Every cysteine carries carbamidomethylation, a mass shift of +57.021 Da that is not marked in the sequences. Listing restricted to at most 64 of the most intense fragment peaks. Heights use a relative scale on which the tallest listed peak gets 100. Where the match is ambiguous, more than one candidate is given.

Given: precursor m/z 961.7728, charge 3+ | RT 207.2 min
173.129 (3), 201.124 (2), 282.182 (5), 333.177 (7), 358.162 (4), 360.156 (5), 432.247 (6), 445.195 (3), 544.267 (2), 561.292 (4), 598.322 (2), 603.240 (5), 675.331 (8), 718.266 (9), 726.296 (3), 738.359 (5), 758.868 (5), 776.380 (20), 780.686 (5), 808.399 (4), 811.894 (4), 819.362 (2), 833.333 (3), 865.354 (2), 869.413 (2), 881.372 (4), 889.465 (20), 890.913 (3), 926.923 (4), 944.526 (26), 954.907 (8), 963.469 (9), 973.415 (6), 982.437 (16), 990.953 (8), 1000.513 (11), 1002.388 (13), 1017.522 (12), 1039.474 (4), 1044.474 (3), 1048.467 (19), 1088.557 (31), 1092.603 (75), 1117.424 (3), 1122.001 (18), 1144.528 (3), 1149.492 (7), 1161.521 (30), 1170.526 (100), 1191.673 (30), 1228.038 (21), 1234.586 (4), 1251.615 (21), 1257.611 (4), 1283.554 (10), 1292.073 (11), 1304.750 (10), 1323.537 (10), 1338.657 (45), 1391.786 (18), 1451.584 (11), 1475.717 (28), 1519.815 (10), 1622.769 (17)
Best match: VSIEDPFDQDDFHSYAQLTNEVGEK
Assignment confidence: confident, 99%
Could also be: none found
Formula: C126H183N31O47
Calculated mass: 2882.2883 Da
Share of listed intensity explained: 62%
Bonds covered: 19 of 24
Organism: Toxoplasma gondii
Observed mass: 2882.297 Da
Peak assignments:
  173.129 SI-CO internal
  201.124 SI internal
  282.182 b3-H2O
  333.177 y3
  358.162 IED internal
  360.156 DPF internal
  432.247 y4
  445.195 SIED internal
  544.267 b5
  561.292 y5
  603.240 PFDQD internal
  675.331 y6
  718.266 PFDQDD internal
  738.359 y13(2+)
  776.380 y7
  811.894 y14(2+)
  869.413 y15(2+)
  889.465 y8
  926.923 y16(2+)
  982.437 y17-NH3(2+)
  990.953 y17(2+)
  1017.522 y9
  1048.467 y18(2+)
  1088.557 y10
  1122.001 y19(2+)
  1161.521 y20-H2O(2+)
  1170.526 y20(2+)
  1228.038 y21(2+)
  1234.586 y11-NH3
  1251.615 y11
  1283.554 y22-H2O(2+)
  1338.657 y12
  1475.717 y13
  1622.769 y14

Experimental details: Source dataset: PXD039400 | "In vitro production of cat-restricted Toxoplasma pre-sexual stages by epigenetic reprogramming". Organisms in this study: Homo sapiens and Toxoplasma gondii RH. The sample: strain: RH AP2XII-1 mAID / AP2XI-2 mAID; material: infected human foreskin fibroblast cells; genotype: AP2XII-1 and AP2XI-2 conditional double knockdown (auxin-inducible degron); treatment: indole-3-acetic acid (AP2 depletion); time: 48 h; medium: DMEM with 10% fetal bovine serum. Digestion was done with trypsin. The experiment used Q Exactive HF as its mass spectrometer.